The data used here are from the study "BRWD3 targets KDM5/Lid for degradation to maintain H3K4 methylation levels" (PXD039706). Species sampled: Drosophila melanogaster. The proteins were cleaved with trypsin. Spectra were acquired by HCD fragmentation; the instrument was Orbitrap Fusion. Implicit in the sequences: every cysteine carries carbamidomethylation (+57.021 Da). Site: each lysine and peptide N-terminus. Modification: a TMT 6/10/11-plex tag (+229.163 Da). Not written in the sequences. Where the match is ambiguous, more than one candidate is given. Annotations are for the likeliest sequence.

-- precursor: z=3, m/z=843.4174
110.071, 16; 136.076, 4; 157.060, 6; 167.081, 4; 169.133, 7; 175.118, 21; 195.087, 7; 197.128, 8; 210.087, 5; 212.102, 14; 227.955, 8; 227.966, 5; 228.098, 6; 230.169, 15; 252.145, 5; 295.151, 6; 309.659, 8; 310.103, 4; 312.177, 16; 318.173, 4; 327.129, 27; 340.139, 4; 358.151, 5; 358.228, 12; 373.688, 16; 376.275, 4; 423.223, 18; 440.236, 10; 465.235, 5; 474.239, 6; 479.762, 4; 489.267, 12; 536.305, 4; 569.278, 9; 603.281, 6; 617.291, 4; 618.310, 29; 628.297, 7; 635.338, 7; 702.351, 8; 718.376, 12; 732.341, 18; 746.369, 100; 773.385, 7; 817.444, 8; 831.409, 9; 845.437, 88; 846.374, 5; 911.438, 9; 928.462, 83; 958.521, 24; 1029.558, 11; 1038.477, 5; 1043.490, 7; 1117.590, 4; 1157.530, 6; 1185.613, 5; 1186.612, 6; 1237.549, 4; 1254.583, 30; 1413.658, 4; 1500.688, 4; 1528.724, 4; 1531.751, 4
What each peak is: 110.071 is imm H; 136.076 is imm Y; 169.133 is int. PV-CO; 175.118 is y1; 197.128 is int. PV; 212.102 is int. PN; 230.169 is cleaved tag; 295.151 is y2-NH3; 312.177 is y2; 327.129 is int. PND; 358.228 is b1; 440.236 is y3; 489.267 is b2; 569.278 is y4; 617.291 is int. PVYEQ; 618.310 is b3; 718.376 is a4; 732.341 is y5; 746.369 is b4; 817.444 is a5; 831.409 is y6; 845.437 is b5; 911.438 is y7-NH3; 928.462 is y7; 958.521 is b6; 1029.558 is b7; 1043.490 is y8; 1157.530 is y9; 1185.613 is b9-H2O; 1186.612 is b9-H2O iso1; 1237.549 is y10-NH3; 1254.583 is y10
Best match: QMEQVLASSAPNDPVYEQHR (0.99)
Molecular formula: C105[13C]4H171N30[15N]O36S | Calculated monoisotopic mass: 2527.2328 Da | Intensity explained: 76% | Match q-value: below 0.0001 | Organism: Drosophila melanogaster | Order taken from the database: S8-A10